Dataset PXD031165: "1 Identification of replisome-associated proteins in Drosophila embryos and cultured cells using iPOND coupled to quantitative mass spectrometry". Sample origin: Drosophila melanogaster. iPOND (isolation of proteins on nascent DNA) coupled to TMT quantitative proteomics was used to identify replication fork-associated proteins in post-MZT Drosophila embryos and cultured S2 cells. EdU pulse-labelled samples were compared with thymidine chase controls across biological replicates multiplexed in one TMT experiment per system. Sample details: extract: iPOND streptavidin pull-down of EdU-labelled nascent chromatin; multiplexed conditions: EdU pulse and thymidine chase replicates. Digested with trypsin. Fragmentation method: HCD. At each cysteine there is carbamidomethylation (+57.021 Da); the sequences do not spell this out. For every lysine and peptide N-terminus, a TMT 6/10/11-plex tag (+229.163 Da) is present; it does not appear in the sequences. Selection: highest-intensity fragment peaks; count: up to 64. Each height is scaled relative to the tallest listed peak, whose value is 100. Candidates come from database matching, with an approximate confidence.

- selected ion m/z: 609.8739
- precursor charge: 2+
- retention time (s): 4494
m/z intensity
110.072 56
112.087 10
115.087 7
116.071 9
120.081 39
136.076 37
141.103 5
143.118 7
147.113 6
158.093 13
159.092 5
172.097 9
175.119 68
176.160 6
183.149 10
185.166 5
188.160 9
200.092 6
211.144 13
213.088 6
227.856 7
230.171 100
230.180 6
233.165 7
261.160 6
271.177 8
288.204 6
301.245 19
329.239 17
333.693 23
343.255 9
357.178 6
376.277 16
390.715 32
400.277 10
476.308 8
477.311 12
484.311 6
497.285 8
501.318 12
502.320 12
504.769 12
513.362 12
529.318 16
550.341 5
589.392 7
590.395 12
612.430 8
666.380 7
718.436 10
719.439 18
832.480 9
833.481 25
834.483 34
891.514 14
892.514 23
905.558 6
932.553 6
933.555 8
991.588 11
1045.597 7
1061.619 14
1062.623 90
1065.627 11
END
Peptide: VFLENVIR (0.99)
PTMs: only the fixed ones
Elemental formula: C54[13C]4H96N13[15N]O14
Precursor mass error: -0.2 ppm
Explained intensity: 32%
Backbone bonds with an ion: 7 of 7
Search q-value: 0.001
Observed mass: 1217.733 Da
Residues whose order the peaks leave open: none
Assignments:
m/z 112.087: imm R-NH3
m/z 120.081: imm F
m/z 158.093: y1-NH3
m/z 175.119: y1
m/z 230.171: tag ion
m/z 271.177: y2-NH3
m/z 288.204: y2
m/z 301.245: a1
m/z 329.239: b1
m/z 357.178: int(LEN)
m/z 476.308: b2
m/z 501.318: y4
m/z 589.392: b3
m/z 718.436: b4
m/z 832.480: b5